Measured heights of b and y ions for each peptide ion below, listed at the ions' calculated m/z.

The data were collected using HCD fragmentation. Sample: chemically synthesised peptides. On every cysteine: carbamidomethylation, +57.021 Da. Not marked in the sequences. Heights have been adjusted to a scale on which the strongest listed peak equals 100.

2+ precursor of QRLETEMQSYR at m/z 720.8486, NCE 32
175.1190 100 y1
285.1670 34 b2
338.1823 12 y2
398.2510 8 b3
425.2143 14 y3
527.2936 33 b4
553.2729 22 y4
656.8193 17 y10++
684.3134 58 y5
757.3839 63 b6
813.3560 22 y6
888.4244 25 b7
914.4036 73 y7
1016.4830 24 b8
1043.4463 42 y8
1103.5150 27 b9
1156.5303 91 y9
1266.5784 37 b10

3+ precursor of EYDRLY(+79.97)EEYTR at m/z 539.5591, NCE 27
175.1190 16 y1
220.1186 6 y3++
276.1666 34 y2
293.1132 2 b2
349.1612 2 y5++
439.2299 85 y3
460.6811 1 b6++
527.2181 6 y7++
564.2413 2 b4
568.2725 75 y4
605.2686 26 y8++
662.7821 83 y9++
677.3253 4 b5
697.3151 100 y5
744.3138 21 y10++
920.3550 2 b6
940.3448 37 y6
1049.3976 2 b7
1053.4288 2 y7

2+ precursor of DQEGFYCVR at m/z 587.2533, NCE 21
175.1190 9 y1
244.0928 82 b2
274.1874 6 y2
373.1354 34 b3
430.1569 8 b4
434.2180 23 y3
465.7105 3 y7++
529.7398 4 y8++
577.2253 12 b5
597.2814 54 y4
740.2886 4 b6
744.3497 21 y5
801.3712 92 y6
900.3193 1 b7
930.4138 100 y7
999.3876 3 b8

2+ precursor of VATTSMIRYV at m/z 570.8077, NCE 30
118.0863 7 y1
171.1128 69 b2
272.1605 15 b3
281.1496 7 y2
384.7073 1 y6++
435.2311 3 y7++
437.2507 18 y3
485.7549 3 y8++
512.2682 29 b9++
550.3348 29 y4
681.3752 37 y5
768.4073 87 y6
860.4658 6 b8
869.4550 54 y7
970.5026 100 y8
1023.5292 6 b9
1041.5398 28 y9

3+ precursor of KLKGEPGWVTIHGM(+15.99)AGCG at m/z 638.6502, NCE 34
236.0699 100 y2
242.1863 16 b2
293.0914 15 y3
327.2027 5 b6++
355.7134 8 b7++
364.1285 7 y4
370.2813 11 b3
427.3027 2 b4
448.7531 53 b8++
498.2873 15 b9++
548.8111 5 b10++
556.3453 32 b5
568.1854 3 y6
605.3531 2 b11++
653.3981 3 b6
673.8826 10 b12++
702.3933 15 b13++
705.2443 8 y7
710.4196 22 b7
775.9110 20 b14++
811.4296 12 b15++
818.3284 4 y8
839.9403 27 b16++
896.4988 26 b8
919.3760 15 y9
995.5673 5 b9
1018.4445 7 y10
1096.6150 3 b10
1209.6990 5 b11

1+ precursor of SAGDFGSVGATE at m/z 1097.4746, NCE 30
148.0604 9 y1
159.0764 24 b2
216.0979 14 b3
249.1081 52 y2
331.1248 100 b4
476.2351 38 y5
478.1932 43 b5
535.2147 64 b6
563.2672 23 y6
620.2886 20 y7
622.2467 76 b7
721.3151 45 b8
767.3570 12 y8
778.3366 23 b9
849.3737 20 b10
950.4214 9 b11

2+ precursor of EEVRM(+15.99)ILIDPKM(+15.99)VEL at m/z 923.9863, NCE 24
507.2483 5 y4
732.3961 95 y6
744.3835 8 b12++
774.3815 3 b6
793.9177 19 b13++
794.9437 8 y13++
847.4230 11 y7
858.4390 19 b14++
887.4655 5 b7
1000.5496 22 b8
1115.5765 100 b9
1340.7242 5 b11

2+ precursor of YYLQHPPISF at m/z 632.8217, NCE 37
166.0863 44 y1
253.1183 29 y2
327.1339 24 b2
440.2180 5 b3
463.2551 12 y4
560.3079 100 y5
568.2766 3 b4
697.3668 6 y6
705.3355 13 b5
802.3882 5 b6
899.4410 2 b7
938.5094 4 y8
1012.5251 2 b8
1101.5728 2 y9

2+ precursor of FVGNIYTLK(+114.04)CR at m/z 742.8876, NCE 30
175.1190 5 y1
247.1441 21 b2
304.1656 5 b3
335.1496 11 y2
418.2085 14 b4
477.7449 2 y6++
531.2925 9 b5
534.2869 2 y7++
577.2875 18 y3
591.3084 1 y8++
619.8192 4 y9++
690.3716 16 y4
694.3559 2 b6
791.4193 41 y5
954.4825 100 y6
1067.5667 18 y7
1181.6095 7 y8
1238.6310 42 y9
1337.6995 1 y10

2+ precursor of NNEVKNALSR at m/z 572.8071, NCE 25
229.0931 60 b2
358.1357 80 b3
457.2041 40 b4
515.7856 40 y9++
560.3151 80 y5
688.4100 100 y6
787.4785 80 y7
916.5211 40 y8

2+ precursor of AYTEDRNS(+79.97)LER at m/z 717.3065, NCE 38
175.1190 100 y1
235.1077 36 b2
304.1616 14 y2
336.1554 11 b3
417.2456 24 y3
427.6976 13 y6++
485.2111 5 y7++
580.2249 2 b5
736.3260 13 b6
850.3690 8 b7

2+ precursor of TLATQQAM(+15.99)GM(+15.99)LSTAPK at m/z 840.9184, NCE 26
147.1128 1 y1
215.1390 40 b2
244.1656 100 y2
286.1761 29 b3
315.2027 31 y3
387.2238 23 b4
416.2504 19 y4
503.2824 29 y5
515.2824 14 b5
583.7808 8 y11++
616.3665 16 y6
643.3409 21 b6
647.8101 26 y12++
698.3340 53 y13++
714.3781 12 b7
733.8525 48 y14++
763.4019 6 y7
820.4233 48 y8
861.4135 6 b8
967.4587 51 y9
1038.4958 79 y10
1065.4703 6 b10
1166.5544 64 y11
1178.5544 8 b11
1294.6130 22 y12
1395.6606 14 y13
1437.6713 7 b14
1466.6978 10 y14

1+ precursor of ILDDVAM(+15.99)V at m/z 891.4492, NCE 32
227.1754 48 b2
265.1216 64 y2
336.1588 67 y3
342.2024 30 b3
435.2272 8 y4
457.2293 100 b4
556.2977 24 b5
627.3348 28 b6
774.3702 6 b7